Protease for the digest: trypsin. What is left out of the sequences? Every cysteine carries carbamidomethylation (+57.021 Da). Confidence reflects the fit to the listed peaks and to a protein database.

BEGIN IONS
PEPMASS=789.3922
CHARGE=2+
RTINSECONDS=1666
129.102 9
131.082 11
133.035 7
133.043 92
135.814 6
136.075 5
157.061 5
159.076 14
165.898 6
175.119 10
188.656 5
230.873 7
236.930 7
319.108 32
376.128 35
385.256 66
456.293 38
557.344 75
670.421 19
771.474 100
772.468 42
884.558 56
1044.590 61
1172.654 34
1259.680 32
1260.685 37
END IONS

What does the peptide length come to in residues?
A total of 14 residues.

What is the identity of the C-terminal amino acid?
It is arginine (R).

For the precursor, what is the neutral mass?
Evaluating 2 × (m/z − 1.00728) gives 1576.770 Da.

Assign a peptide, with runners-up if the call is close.
SACSQCITITAPLR
ID confidence: near certain
Close rivals: n/a

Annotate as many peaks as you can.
[(131.082, "a2"), (133.043, "immonium C(cam)"), (159.076, "b2"), (175.119, "y1"), (319.108, "b3"), (376.128, "int CSQ"), (385.256, "y3"), (456.293, "y4"), (557.344, "y5"), (670.421, "y6"), (771.474, "y7"), (884.558, "y8"), (1044.590, "y9"), (1172.654, "y10"), (1259.680, "y11"), (1260.685, "y11+i")]

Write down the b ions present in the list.
b2 and b3.

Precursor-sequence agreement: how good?
Error -0.2 ppm vs. calculated m/z 789.3924.

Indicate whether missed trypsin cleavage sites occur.
There are none.

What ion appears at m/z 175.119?
The signal at m/z 175.119 is annotated y1: the last residue (R), charge 1+.